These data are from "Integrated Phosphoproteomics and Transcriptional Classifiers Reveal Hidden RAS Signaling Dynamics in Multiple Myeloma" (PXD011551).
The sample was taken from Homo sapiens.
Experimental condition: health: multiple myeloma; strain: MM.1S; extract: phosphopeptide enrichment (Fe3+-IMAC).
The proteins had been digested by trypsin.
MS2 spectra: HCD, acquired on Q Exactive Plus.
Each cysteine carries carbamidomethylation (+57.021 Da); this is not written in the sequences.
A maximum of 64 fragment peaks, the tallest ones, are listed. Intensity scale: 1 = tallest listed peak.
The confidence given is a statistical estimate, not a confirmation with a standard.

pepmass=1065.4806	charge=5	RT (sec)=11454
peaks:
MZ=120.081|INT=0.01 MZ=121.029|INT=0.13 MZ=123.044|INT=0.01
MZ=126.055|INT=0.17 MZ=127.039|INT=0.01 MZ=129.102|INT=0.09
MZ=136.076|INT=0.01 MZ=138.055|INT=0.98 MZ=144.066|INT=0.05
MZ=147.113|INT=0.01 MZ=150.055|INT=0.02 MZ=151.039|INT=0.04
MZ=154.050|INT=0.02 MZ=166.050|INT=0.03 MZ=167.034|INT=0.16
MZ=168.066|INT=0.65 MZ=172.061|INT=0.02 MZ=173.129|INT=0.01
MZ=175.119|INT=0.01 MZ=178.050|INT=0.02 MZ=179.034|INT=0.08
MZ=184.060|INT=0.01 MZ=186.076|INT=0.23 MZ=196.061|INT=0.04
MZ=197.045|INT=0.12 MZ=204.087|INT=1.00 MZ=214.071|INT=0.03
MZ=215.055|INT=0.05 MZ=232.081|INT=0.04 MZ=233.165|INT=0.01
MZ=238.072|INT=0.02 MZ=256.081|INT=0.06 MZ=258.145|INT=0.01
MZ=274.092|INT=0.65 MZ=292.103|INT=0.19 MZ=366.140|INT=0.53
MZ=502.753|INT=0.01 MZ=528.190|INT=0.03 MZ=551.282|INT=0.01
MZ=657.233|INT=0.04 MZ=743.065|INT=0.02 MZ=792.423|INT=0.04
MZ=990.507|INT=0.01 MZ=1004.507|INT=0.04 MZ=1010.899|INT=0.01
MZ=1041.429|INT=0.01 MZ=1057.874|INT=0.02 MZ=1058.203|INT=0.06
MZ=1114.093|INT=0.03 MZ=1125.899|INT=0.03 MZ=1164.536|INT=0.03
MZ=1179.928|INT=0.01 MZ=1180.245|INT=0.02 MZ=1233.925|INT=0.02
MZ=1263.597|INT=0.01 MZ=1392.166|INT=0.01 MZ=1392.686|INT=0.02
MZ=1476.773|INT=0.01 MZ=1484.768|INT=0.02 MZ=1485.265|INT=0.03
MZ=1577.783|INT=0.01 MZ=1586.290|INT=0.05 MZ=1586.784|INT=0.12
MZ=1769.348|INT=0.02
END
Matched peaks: y1 147.113; y4 551.282; y7 792.423; y9 1004.507; y9++ 502.753; y10 1164.536; y11 1263.597; y1-H2O 129.102; y2-NH3 258.145; a2 233.165; oxonium HexNAc fragment 138.055; oxonium HexNAc fragment 144.066; oxonium HexNAc-2H2O 168.066; oxonium HexNAc-H2O 186.076; oxonium HexNAc 204.087; oxonium HexHexNAc 366.140; oxonium Hex2HexNAc 528.190; Y1+++ 1057.874; Y0++ 1484.768; Y1++ 1586.290; imm. F 120.081; imm. Y 136.076; Y1+++ isotope 1058.203; Y0++ isotope 1485.265; Y1++ isotope 1586.784
Call: FLKPYTLEEQKNLTVCPDGALFEQK plus an N-glycan near 2353 Da; its composition is open, taking the precursor as the M+2 isotope peak (fairly confident)
Neutral mass: 5322.367 Da